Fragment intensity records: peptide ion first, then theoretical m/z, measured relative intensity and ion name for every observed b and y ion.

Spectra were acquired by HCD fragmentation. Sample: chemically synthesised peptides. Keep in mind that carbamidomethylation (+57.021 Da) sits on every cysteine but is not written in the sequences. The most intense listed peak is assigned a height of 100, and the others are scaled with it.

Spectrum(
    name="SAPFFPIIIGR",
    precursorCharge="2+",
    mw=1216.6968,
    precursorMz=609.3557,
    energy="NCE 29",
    peaks={159.076: (3, "b(2)"), 232.140: (3, "y(2)"), 256.129: (3, "b(3)"), 334.726: (5, "y(6)++"), 345.224: (3, "y(3)"), 403.198: (3, "b(4)"), 408.261: (13, "y(7)++"), 458.309: (3, "y(4)"), 530.321: (70, "y(9)++"), 550.266: (3, "b(5)"), 565.840: (2, "y(10)++"), 571.393: (4, "y(5)"), 668.445: (100, "y(6)"), 815.514: (44, "y(7)"), 962.582: (17, "y(8)"), 1059.635: (12, "y(9)")}
)

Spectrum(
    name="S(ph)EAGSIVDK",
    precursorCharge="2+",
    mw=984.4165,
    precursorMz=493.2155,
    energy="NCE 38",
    peaks={147.113: (44, "y(1)"), 262.140: (100, "y(2)"), 297.048: (9, "b(2)"), 361.208: (75, "y(3)"), 368.085: (6, "b(3)"), 474.292: (17, "y(4)"), 561.324: (17, "y(5)"), 618.346: (93, "y(6)"), 689.383: (73, "y(7)"), 818.425: (6, "y(8)")}
)

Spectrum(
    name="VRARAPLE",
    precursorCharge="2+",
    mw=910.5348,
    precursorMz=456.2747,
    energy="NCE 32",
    peaks={148.060: (56, "y(1)"), 242.161: (29, "b(4)++"), 256.177: (10, "b(2)"), 261.145: (7, "y(2)"), 277.680: (15, "b(5)++"), 326.206: (10, "b(6)++"), 358.197: (34, "y(3)"), 382.748: (34, "b(7)++"), 406.741: (17, "y(7)++"), 429.234: (12, "y(4)"), 483.315: (10, "b(4)"), 554.352: (7, "b(5)"), 585.336: (12, "y(5)"), 656.373: (100, "y(6)")}
)

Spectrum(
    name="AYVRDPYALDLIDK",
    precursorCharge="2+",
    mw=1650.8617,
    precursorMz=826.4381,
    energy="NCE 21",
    peaks={147.113: (53, "y(1)"), 262.140: (85, "y(2)"), 375.224: (32, "y(3)"), 488.308: (86, "y(4)"), 490.277: (12, "b(4)"), 582.788: (59, "b(10)++"), 603.335: (21, "y(5)"), 605.304: (100, "b(5)"), 639.330: (40, "b(11)++"), 695.872: (16, "b(12)++"), 709.388: (7, "y(12)++"), 716.419: (12, "y(6)"), 753.385: (18, "b(13)++"), 865.420: (15, "b(7)"), 936.457: (19, "b(8)"), 1047.572: (86, "y(9)"), 1049.542: (21, "b(9)"), 1164.568: (89, "b(10)"), 1277.652: (35, "b(11)"), 1390.737: (56, "b(12)"), 1505.763: (60, "b(13)")}
)

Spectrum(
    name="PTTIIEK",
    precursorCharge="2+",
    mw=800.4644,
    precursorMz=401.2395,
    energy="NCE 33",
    peaks={147.113: (57, "y(1)"), 199.108: (29, "b(2)"), 276.155: (57, "y(2)"), 300.155: (27, "b(3)"), 389.239: (66, "y(3)"), 413.239: (33, "b(4)"), 502.324: (23, "y(4)"), 526.324: (4, "b(5)"), 603.371: (59, "y(5)"), 704.419: (100, "y(6)")}
)

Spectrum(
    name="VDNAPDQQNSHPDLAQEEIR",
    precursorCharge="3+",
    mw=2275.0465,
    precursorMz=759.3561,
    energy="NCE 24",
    peaks={215.103: (5, "b(2)"), 288.203: (2, "y(2)"), 329.146: (16, "b(3)"), 373.196: (1, "y(6)++"), 400.183: (16, "b(4)"), 535.777: (1, "y(9)++"), 704.844: (2, "y(12)++"), 768.874: (2, "y(13)++"), 832.903: (4, "y(14)++"), 890.416: (4, "y(15)++"), 938.943: (100, "y(16)++"), 974.461: (9, "y(17)++"), 1031.483: (5, "y(18)++"), 1070.548: (5, "y(9)"), 1088.996: (4, "y(19)++")}
)